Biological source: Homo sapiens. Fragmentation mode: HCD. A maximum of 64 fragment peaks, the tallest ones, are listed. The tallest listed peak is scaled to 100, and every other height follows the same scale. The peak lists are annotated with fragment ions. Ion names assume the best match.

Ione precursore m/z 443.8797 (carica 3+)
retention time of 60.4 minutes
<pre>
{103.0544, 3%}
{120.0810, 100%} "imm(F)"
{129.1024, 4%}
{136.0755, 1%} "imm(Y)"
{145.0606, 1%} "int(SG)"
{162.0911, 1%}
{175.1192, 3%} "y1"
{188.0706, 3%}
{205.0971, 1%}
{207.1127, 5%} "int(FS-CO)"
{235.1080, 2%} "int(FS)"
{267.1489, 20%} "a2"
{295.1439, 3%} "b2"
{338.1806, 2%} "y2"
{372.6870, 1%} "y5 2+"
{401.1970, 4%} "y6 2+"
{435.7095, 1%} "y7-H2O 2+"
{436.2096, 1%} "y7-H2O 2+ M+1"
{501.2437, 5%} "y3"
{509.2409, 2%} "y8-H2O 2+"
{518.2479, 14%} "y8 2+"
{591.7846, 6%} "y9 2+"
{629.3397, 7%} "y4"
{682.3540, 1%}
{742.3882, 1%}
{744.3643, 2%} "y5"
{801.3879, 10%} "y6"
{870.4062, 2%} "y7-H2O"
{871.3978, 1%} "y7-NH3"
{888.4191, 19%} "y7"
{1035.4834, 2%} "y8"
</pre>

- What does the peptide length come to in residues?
  Peptide length = 10 residues.

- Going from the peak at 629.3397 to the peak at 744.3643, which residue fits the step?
  The observed gap, 115.0246, agrees with the residue mass of aspartate (D), 115.0269.

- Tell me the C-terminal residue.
  R (arginine).

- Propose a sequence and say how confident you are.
  FFFSGDKYYR
Estimated confidence: confident

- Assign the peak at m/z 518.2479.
  m/z 518.2479: y8 2+, the last 8 residues (FSGDKYYR), charge 2+.

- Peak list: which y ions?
  y1, y2, y3, y4, y5, y6, y7, y8 and y9.

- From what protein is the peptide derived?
  Vitronectin (VTN, P04004), residues 437 to 446.

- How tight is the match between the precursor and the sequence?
  The computed m/z is 443.8803; the error is therefore -1.3 ppm.